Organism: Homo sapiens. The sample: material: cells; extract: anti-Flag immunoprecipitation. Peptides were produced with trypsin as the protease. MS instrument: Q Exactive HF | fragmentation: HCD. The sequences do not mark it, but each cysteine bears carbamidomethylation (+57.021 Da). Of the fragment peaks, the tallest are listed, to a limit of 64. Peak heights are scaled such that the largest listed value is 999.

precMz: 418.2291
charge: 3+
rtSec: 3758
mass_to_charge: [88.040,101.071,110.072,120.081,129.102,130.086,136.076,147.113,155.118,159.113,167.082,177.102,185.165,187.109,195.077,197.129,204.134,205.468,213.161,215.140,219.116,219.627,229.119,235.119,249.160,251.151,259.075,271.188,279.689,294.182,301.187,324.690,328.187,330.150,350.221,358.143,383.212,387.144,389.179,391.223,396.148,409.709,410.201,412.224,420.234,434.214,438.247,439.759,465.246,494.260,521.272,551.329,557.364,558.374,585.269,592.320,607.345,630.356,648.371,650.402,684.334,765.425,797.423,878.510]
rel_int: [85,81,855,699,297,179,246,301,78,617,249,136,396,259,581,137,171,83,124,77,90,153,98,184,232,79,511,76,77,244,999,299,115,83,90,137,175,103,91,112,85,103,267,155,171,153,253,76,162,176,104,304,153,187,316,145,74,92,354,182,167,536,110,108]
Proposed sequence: QM[Oxidation]VIDVLHPGK (firm, 99%)
Mods: oxidation on M2
Theoretical neutral mass: 1251.6645 Da
Precursor error: +0.7 ppm
Bonds covered: 8 of 10
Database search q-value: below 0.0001
Source protein: Small ribosomal subunit protein eS24 (RPS24, P62847)
Taxon: Homo sapiens
Order taken from the database: Q1-V3
What each peak is:
301.19	y3
110.07	imm(H)
765.43	y7
259.08	b2-17
185.17	int VI-28
585.27	b5-18
551.33	y5
147.11	y1
129.10	y1-18
187.11	y2-17
438.25	y4
235.12	int HP
650.40	y6
130.09	y1-17
383.21	y7^2
204.13	y2
420.23	y4-18
684.33	b6-18
465.25	int DVLH
412.22	prec-18^3
219.63	y4^2
358.14	b3-17
213.16	int VI
328.19	int VID
797.42	b7-18
878.51	y8
229.12	int ID
350.22	int VLH
88.04	imm(D)
101.07	a1
251.15	int LH
439.76	y8^2